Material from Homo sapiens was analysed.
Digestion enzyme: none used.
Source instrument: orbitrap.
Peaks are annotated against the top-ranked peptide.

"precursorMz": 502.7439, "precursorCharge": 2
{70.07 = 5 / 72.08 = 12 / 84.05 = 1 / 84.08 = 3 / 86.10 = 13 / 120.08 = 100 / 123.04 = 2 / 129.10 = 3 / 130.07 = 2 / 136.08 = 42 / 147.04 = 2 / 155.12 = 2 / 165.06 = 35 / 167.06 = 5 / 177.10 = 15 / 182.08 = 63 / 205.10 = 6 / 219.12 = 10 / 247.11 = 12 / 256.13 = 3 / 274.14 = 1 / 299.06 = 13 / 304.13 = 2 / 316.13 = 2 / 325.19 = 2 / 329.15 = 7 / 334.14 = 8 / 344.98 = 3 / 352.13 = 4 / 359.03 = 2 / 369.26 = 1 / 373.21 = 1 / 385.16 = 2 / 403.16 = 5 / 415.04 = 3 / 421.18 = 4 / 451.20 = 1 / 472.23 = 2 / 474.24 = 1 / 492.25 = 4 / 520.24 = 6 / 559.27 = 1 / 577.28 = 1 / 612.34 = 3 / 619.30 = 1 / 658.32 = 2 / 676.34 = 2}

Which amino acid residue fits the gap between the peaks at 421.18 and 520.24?
A gap of 99.06 fits valine (V), residue mass 99.07.

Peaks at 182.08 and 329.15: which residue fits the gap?
The gap amounts to 147.07; the matching residue is phenylalanine (F) at residue mass 147.07.

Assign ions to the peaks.
72.08 -> Imm-V | 120.08 -> Imm-F | 136.08 -> Imm-Y | 177.10 -> internal GF-28 | 182.08 -> y1 | 205.10 -> internal GF | 219.12 -> a2 | 247.11 -> b2 | 256.13 -> internal VSS-18 | 274.14 -> internal VSS | 316.13 -> b3-18 | 329.15 -> y2 | 334.14 -> b3 | 373.21 -> internal VSSV | 403.16 -> b4-18 | 421.18 -> b4 | 492.25 -> a5 | 520.24 -> b5 | 612.34 -> b7-64 | 658.32 -> b7-18 | 676.34 -> b7

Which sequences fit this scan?
M[Oxidation]VSSVVGFY - near certain

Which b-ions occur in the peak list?
b2, b3, b4, b5 and b7.

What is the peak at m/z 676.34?
The signal at m/z 676.34 corresponds to b7, namely the first 7 residues (MVSSVVG), charge 1+.

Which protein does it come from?
Limb region 1 protein homolog (LMBR1, Q8WVP7), residues 359 to 367; the same sequence is also encoded elsewhere (other genes: 1).